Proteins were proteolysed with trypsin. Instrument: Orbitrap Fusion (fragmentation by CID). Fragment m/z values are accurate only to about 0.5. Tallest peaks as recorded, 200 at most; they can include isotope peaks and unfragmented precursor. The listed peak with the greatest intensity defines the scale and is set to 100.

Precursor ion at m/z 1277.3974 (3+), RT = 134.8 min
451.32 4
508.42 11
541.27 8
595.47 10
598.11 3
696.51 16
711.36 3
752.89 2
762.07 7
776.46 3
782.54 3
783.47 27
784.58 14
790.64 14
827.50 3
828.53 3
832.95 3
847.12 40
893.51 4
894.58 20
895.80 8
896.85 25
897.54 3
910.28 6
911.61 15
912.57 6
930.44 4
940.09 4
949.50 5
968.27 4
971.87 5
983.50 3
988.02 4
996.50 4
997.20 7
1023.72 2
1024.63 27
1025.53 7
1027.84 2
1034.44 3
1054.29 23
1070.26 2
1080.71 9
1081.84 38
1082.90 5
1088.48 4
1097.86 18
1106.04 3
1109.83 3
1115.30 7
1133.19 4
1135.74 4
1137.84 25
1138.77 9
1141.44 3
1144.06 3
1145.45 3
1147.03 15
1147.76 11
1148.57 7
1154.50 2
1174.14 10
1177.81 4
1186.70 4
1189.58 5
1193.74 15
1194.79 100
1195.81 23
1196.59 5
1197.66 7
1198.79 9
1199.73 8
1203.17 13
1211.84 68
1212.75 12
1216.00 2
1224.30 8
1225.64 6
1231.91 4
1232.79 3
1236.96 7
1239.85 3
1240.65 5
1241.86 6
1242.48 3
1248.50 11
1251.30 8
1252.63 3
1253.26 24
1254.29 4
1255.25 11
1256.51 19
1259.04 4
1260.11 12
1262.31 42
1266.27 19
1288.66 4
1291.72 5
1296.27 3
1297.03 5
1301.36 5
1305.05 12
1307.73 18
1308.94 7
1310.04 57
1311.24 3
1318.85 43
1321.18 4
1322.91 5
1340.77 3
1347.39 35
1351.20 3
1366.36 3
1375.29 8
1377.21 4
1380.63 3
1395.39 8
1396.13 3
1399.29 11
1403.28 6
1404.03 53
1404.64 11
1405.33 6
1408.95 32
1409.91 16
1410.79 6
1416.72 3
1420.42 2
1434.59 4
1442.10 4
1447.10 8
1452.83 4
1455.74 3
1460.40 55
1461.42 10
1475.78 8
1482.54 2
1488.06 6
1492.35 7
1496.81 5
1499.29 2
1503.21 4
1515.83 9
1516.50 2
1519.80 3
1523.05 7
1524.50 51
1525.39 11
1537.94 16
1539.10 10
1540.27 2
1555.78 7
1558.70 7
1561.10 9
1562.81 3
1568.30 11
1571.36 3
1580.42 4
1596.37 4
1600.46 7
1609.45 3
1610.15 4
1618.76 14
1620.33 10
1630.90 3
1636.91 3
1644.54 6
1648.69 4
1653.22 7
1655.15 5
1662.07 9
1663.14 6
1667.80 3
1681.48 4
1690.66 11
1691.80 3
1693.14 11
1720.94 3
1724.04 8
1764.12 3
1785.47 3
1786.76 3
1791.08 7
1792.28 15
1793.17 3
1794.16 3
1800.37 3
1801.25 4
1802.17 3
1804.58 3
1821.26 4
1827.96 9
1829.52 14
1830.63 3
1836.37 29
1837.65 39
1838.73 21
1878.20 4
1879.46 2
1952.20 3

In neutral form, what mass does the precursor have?
3829.170 Da, i.e. (m/z − 1.00728) × 3.

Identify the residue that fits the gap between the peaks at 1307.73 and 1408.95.
Observed difference: 101.22. Matching residue: threonine (T). Residue mass: 101.05.

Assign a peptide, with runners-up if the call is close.
- (tmtpro)-SLSGK(tmtpro)PSGSLGIVSNNSVETIGLLQSTSGK(tmtpro), 0.99

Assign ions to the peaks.
451.32 (y1+), 508.42 (y2+), 595.47 (y3+), 696.51 (y4+), 783.47 (y5+), 784.58 (y5+ isotope), 790.64 (b11++), 847.12 (b12++), 894.58 (y6-NH3+), 896.85 (b13++), 911.61 (y6+), 912.57 (y6+ isotope), 1024.63 (y7+), 1025.53 (y7+ isotope), 1054.29 (b16++), 1080.71 (y27+++), 1081.84 (b5+), 1082.90 (b5+ isotope), 1097.86 (b17++), 1137.84 (y8+), 1138.77 (y8+ isotope), 1194.79 (y9+), 1195.81 (y9+ isotope), 1253.26 (b20-H2O++), 1262.31 (b20++), 1307.73 (y10+), 1310.04 (b21-H2O++), 1318.85 (b21++), 1322.91 (b8+), 1347.39 (b22++), 1375.29 (y25++), 1404.03 (b23++), 1408.95 (y11+), 1460.40 (b24++), 1523.05 (b10+), 1524.50 (b25++), 1537.94 (y12+), 1539.10 (y12+ isotope), 1568.30 (b26++), 1618.76 (b27++), 1620.33 (y27++), 1662.07 (b28++), 1690.66 (b29++), 1693.14 (b12+), 1724.04 (y14+), 1792.28 (b13+), 1793.17 (b13+ isotope), 1952.20 (y16+)

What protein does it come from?
Zinc finger protein 281 (ZNF281, Q9Y2X9), residues 494 to 523.

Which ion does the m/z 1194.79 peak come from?
m/z 1194.79 is y9+: the last 9 residues (GLLQSTSGK), charge 1+.

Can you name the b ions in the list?
b5, b8, b10, b11, b12, b13, b16, b17, b20, b21, b22, b23, b24, b25, b26, b27, b28 and b29.